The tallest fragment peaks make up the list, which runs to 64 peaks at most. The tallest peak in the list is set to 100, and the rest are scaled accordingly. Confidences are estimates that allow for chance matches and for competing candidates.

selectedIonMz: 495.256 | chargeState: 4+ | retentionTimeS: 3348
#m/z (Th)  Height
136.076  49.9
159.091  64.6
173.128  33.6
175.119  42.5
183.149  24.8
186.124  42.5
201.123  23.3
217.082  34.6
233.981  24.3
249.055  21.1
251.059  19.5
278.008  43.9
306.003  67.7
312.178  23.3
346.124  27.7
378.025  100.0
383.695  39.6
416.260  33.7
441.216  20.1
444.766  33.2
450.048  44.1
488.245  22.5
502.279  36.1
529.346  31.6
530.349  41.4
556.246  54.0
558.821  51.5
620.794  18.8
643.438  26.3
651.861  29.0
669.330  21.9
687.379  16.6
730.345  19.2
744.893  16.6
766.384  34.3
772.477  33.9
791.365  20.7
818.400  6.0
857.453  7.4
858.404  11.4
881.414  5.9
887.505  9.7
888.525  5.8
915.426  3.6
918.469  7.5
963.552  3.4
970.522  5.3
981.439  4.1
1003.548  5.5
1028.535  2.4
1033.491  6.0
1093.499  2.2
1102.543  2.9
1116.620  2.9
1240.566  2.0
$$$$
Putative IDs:
1. NVEFDAWLDSRKELQK (prob. 90%)
Matched intensity: 22%
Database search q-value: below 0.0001
From protein: UDP-N-acetylglucosamine transferase subunit ALG13 (Alg13, Q9D8C3)
Species: Mus musculus
Order not fixed by the main ion series: N1-F4, S10-K16
Peak labels:
ion	m/z
y7+	888.525
y7++	444.766
y8+	1003.548
y8++	502.279
y9++	558.821
y10++	651.861
y11++	687.379
y12++	744.893
a2+	186.124
immonium W	159.091

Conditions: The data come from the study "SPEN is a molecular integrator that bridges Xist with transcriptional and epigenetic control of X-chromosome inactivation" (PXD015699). Taxon: Mus musculus. The sample: material: nuclear extract; extract: GFP-trap immunoprecipitate. Peptides were generated by digestion with trypsin. The fragmentation method was HCD, and the measurements were made on Q Exactive HF-X.